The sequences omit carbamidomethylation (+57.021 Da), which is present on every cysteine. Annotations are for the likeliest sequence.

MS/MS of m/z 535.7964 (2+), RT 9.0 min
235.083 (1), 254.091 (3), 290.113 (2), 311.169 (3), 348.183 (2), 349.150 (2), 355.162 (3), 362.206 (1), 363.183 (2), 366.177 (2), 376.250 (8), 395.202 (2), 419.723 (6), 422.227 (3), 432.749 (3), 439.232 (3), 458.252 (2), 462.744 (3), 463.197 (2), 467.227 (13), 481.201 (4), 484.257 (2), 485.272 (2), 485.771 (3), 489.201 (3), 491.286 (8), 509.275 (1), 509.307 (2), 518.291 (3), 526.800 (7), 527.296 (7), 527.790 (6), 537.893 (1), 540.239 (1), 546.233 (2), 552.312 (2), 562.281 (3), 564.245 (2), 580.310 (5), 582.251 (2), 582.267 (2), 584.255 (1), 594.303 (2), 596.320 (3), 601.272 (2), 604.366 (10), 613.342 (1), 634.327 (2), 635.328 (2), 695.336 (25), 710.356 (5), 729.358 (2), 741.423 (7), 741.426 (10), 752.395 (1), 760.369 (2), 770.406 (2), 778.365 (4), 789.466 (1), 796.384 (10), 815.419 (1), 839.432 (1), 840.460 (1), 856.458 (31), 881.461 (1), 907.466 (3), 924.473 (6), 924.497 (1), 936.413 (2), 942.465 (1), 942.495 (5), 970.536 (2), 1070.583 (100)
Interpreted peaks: 491.286 -> y4; 604.366 -> y5; 741.426 -> y6; 856.458 -> y7; 485.272 -> y8++; 467.227 -> b4; 580.310 -> b5; 695.336 -> b6; 796.384 -> b7; 924.473 -> b8; 462.744 -> b8++; 362.206 -> y6-H2O++; 839.432 -> y7-NH3; 419.723 -> y7-H2O++; 778.365 -> b7-H2O; 439.232 -> a4; 552.312 -> a5; 1070.583 -> prec; 366.177 -> int(LDH)
Likeliest peptide: TLDHLDTKK (near certain, 99%)
Mods: none
Calculated monoisotopic mass: 1069.5768 Da
Mass error: +1.4 ppm
Matched intensity: 64%
Cleavages seen: 8 of 8
Protein match: Membrane protein YfhO (Fjoh_2424, A5FH64)
Order taken from the database: none

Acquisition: Source organism: Flavobacterium johnsoniae. Recorded for this sample: medium: CYE medium. Digestion protease: trypsin. Analysis was carried out on timsTOF Pro.